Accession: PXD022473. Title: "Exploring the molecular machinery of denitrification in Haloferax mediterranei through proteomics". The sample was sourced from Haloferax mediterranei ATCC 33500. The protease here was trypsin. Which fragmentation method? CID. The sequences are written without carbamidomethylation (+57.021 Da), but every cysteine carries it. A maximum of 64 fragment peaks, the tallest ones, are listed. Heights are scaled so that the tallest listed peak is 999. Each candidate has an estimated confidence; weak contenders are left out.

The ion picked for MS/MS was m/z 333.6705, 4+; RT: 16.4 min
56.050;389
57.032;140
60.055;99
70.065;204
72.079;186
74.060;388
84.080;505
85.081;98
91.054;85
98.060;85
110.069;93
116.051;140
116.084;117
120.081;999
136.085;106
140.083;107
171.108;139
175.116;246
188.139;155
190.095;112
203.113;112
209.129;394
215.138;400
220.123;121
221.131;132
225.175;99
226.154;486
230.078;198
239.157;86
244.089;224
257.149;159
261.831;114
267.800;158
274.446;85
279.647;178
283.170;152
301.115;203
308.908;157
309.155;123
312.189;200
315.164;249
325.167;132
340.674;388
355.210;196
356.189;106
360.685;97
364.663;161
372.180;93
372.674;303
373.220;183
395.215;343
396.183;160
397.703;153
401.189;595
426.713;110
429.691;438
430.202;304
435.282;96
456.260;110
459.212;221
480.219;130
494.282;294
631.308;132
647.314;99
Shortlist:
1. KPFTGGDAVM(ox)HR, secure
Modified residues: oxidation on M10
Intensity explained: 60%
Backbone bonds with an ion: 9 of 11
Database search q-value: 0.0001
Organism: Haloferax mediterranei
Observed mass: 1330.653 Da
Fragment ions:
120.08 Imm-F
401.19 y7++
84.08 Imm-K-NH3
226.15 b2+
429.69 y8++
209.13 b2-NH3+
340.67 y6-CH4SO++
74.06 Imm-T
395.22 y3-CH4SO+
372.67 y6++
494.28 y4-CH4SO+
315.16 y5++
175.12 y1+
244.09 GDA internal
459.21 y3+
70.07 Imm-P
301.12 GGDA internal
230.08 GGD internal
355.21 b3-H2O+
72.08 Imm-V
373.22 b3+
279.65 y4++
257.15 b5-H2O++
480.22 y9++
456.26 b4-H2O+
110.07 Imm-H